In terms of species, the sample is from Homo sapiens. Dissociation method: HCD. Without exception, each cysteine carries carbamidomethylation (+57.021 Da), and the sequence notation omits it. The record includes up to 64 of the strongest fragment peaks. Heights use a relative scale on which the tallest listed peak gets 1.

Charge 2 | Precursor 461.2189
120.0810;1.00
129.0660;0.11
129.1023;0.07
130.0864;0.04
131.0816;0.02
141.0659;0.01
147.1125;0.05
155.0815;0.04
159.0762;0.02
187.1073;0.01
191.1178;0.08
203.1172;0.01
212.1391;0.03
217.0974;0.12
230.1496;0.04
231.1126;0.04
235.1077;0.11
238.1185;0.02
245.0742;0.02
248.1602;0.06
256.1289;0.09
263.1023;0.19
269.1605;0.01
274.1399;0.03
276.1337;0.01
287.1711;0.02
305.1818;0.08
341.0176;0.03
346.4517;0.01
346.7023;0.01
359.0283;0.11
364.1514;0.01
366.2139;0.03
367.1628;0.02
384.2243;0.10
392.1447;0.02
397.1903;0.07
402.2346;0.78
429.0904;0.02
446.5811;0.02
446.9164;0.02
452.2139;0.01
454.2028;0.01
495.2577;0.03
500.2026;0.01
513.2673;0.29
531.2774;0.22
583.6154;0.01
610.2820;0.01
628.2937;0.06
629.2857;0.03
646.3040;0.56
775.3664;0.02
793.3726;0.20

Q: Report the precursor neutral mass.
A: M = (m/z − 1.00728) × 2 = 920.423 Da.

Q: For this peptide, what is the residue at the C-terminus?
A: That is lysine (K).

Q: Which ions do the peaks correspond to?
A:
120.0810: immonium F
129.0660: b2
129.1023: y1-H2O
130.0864: y1-NH3
131.0816: internal-GT-CO
141.0659: internal-GT-H2O
147.1125: y1
155.0815: internal-PG
159.0762: internal-GT
230.1496: y2-H2O
235.1077: internal-FD-CO
238.1185: internal-PGT-H2O
248.1602: y2
256.1289: internal-PGT
263.1023: internal-FD
276.1337: b3
287.1711: y3-H2O
305.1818: y3
384.2243: y4-H2O
392.1447: internal-FDE
397.1903: y7++
402.2346: y4
452.2139: prec-H2O++
513.2673: y5-H2O
531.2774: y5
628.2937: y6-H2O
646.3040: y6
775.3664: y7-H2O
793.3726: y7

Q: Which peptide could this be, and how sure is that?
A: GAFDEPGTK, firm, 99%